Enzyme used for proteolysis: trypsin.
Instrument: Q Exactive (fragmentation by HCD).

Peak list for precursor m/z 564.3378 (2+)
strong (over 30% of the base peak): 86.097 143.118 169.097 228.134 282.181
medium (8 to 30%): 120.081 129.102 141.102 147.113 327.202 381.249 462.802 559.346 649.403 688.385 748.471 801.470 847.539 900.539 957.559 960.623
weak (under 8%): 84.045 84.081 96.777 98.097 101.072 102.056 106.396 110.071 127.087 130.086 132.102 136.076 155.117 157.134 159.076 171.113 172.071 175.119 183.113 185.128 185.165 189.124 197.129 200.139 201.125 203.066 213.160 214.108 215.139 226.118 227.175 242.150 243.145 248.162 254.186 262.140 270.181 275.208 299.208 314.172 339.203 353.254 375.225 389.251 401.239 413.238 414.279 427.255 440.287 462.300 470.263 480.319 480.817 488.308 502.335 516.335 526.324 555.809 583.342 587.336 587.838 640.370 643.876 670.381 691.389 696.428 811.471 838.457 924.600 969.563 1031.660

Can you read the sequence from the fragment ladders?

Precursor (2+) at m/z 564.3378: neutral mass 1126.661 Da.

The y ions, taken from the C-terminus, build up from water plus a proton (19.018):
y1 147.113: +128.095 = K
y2 262.140: +115.027 = D
y3 375.225: +113.085 = L/I
y4 488.308: +113.083 = L/I
y5 559.346: +71.038 = A
y6 688.385: +129.039 = E
y7 801.470: +113.085 = L/I
y8 900.539: +99.069 = V
y9 957.559: +57.020 = G
MH+ exceeds the last y ion by 170.11, corresponding to L/I with the terminal +57.02

b series, read from the N-terminus, beginning at a proton (1.007):
b1 171.113: +170.106 = L/I with the terminal +57.02
b2 228.134: +57.021 = G
b3 327.202: +99.068 = V
b4 440.287: +113.085 = L/I
b6 640.370: +200.083 = a gap, perhaps A + E

The matching peptide is [+57.0215]-IGVLEALIDK; 1126.660 Da is its calculated mass. The steps do not tell L from I, so the letters chosen there are not shown by the ladders.

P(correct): 0.85
Identified fragments: imm E-H2O = 84.045; imm K-NH3 = 84.081; imm L/I = 86.097; imm E = 102.056; y1-H2O = 129.102; y1-NH3 = 130.086; a1 = 143.118; y1 = 147.113; int. AL-CO = 157.134; b1 = 171.113; int. AL = 185.128; int. VL-CO = 185.165; a2 = 200.139; int. VL = 213.160; int. LI = 227.175; b2 = 228.134; y2 = 262.140; int. GVL = 270.181; a3 = 299.208; int. LEA = 314.172; b3 = 327.202; y3 = 375.225; y7++ = 401.239; int. VLEA = 413.238; int. LEAL = 427.255; b4 = 440.287; y4 = 488.308; y5 = 559.346; b6 = 640.370; y6-H2O = 670.381; y6 = 688.385; y7 = 801.470; y8 = 900.539; y9 = 957.559